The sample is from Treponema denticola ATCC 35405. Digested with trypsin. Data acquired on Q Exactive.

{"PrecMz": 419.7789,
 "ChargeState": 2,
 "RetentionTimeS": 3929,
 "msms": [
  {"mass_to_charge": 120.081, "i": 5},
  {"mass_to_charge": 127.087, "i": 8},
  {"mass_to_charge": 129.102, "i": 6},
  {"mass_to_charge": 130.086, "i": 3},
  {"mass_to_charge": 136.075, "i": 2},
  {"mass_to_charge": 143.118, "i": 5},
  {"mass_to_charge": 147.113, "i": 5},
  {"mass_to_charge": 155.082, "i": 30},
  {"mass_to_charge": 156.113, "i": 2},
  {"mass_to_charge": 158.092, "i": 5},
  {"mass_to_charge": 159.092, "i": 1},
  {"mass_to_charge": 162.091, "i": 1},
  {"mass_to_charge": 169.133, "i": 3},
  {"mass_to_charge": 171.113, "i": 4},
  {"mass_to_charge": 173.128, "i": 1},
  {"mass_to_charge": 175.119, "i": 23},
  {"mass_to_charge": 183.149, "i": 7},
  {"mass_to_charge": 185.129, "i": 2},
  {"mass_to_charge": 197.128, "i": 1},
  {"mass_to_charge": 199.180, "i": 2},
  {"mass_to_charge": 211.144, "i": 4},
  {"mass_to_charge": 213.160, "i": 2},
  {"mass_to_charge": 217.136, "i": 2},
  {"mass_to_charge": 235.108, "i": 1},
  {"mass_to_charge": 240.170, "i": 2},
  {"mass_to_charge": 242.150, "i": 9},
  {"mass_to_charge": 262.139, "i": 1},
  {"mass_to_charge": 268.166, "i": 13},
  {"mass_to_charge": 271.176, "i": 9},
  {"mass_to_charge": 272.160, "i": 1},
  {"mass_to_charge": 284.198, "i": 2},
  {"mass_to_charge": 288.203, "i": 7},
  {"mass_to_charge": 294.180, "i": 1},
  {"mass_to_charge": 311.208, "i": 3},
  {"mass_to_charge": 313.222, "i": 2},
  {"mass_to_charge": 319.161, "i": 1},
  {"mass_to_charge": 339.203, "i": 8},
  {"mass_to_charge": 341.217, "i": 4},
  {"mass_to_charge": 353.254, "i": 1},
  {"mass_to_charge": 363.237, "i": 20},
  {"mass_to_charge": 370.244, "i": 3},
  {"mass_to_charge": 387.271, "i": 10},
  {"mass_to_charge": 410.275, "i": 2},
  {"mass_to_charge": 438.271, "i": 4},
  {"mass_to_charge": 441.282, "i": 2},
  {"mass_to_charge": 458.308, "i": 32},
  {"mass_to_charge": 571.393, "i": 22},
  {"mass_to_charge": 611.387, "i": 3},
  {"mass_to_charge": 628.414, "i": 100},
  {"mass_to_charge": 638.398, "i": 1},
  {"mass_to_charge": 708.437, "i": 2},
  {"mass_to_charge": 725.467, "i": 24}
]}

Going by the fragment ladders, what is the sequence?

The precursor at m/z 419.7789 with charge 2+ has a neutral mass of 837.543 Da.

y fragments, read from the C-terminus, starting with one water and one proton (19.018):
y1 175.119: +156.101 = R
y2 288.203: +113.084 = L/I
y3 387.271: +99.068 = V
y4 458.308: +71.037 = A
y5 571.393: +113.085 = L/I
y6 628.414: +57.021 = G
y7 725.467: +97.053 = P
MH+ exceeds the last y ion by 113.08, corresponding to L/I

Stepping through the b ions from the N-terminus, beginning from a proton (1.007):
b2 211.144: +210.137 = a gap (could be L/I + P, in either order)
b3 268.166: +57.022 = G

Record: peptide LPGLAVLR, matched; mass 837.544 Da, calculated. Telling L from I takes more than these masses.

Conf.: 0.99
Annotated peaks: y1 at 175.119 | y2 at 288.203 | y3 at 387.271 | y4 at 458.308 | y5 at 571.393 | y6 at 628.414 | y7 at 725.467 | y7++ at 363.237 | b2 at 211.144 | b3 at 268.166 | y1-NH3 at 158.092 | y2-NH3 at 271.176 | y3-NH3 at 370.244 | y4-NH3 at 441.282 | y6-NH3 at 611.387 | y7-NH3 at 708.437 | a2 at 183.149 | a3 at 240.170 | int. PG-CO at 127.087 | int. GL-CO at 143.118 | int. PG at 155.082 | int. GL at 171.113 | int. LA at 185.129 | int. VL at 213.160 | int. GLA at 242.150 | int. LAV at 284.198 | int. PGLA at 339.203 | int. GLAV at 341.217 | int. PGLAV at 438.271